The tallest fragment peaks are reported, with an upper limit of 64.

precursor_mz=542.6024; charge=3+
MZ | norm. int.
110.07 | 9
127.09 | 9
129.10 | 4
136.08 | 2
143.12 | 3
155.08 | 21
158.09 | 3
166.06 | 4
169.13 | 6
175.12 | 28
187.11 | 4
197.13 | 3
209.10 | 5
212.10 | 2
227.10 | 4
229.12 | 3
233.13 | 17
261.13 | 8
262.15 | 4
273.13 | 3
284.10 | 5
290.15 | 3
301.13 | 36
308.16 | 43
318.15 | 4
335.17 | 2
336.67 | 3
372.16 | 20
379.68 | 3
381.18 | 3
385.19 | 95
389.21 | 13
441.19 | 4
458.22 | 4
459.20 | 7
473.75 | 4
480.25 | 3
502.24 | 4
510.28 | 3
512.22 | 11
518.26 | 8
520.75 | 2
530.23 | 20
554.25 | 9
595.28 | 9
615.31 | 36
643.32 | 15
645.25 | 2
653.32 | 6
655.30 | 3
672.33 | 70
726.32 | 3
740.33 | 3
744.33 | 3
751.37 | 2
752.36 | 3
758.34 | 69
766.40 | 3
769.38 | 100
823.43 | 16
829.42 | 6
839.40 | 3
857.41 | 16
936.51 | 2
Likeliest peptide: YHASAIDVPGPEVDR
Estimated confidence: 0.99
Alternatives: -
Chemical formula: C71H108N20O24
Monoisotopic mass: 1624.7845 Da
Precursor error: +0.5 ppm
Explained intensity: 85%
Cleavages seen: 13 of 14
Protein: cyanoalanine nitrilase (AXG93_2415s1210, A0A176VW71)
Residues: 98-112
Peak annotations: imm(H) = 110.07, int. PG-CO = 127.09, imm(Y) = 136.08, int. PG = 155.08, y1-NH3+ = 158.09, int. VP-CO = 169.13, y1+ = 175.12, int. VP = 197.13, int. HA = 209.10, int. PE = 227.10, int. ID = 229.12, a2+ = 273.13, y2+ = 290.15, b2+ = 301.13, y5++ = 308.16, y6++ = 336.67, b3+ = 372.16, b7++ = 379.68, int. PGPE = 381.18, y7++ = 385.19, y3+ = 389.21, b4-H2O+ = 441.19, b4+ = 459.20, a5+ = 502.24, b5-H2O+ = 512.22, y4+ = 518.26, b5+ = 530.23, y5+ = 615.31, b6+ = 643.32, y6-NH3+ = 655.30, y6+ = 672.33, b7-H2O+ = 740.33, y7-H2O+ = 751.37, y7-NH3+ = 752.36, b7+ = 758.34, y7+ = 769.38, a8+ = 829.42, b8-H2O+ = 839.40, b8+ = 857.41

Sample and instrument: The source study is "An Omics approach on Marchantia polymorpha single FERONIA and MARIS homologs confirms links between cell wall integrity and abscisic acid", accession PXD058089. Organism: Marchantia polymorpha. Conditions of this sample: run type: fraction series; material: thallus with rhizoids; pooled conditions: Tak-1, Tak-2, Mpfer-1, Mpmri-1; extract: strong cation exchange fractionation; fraction: SCX fraction 8. The digesting enzyme was trypsin. Instrument and fragmentation method: Q Exactive Plus, HCD.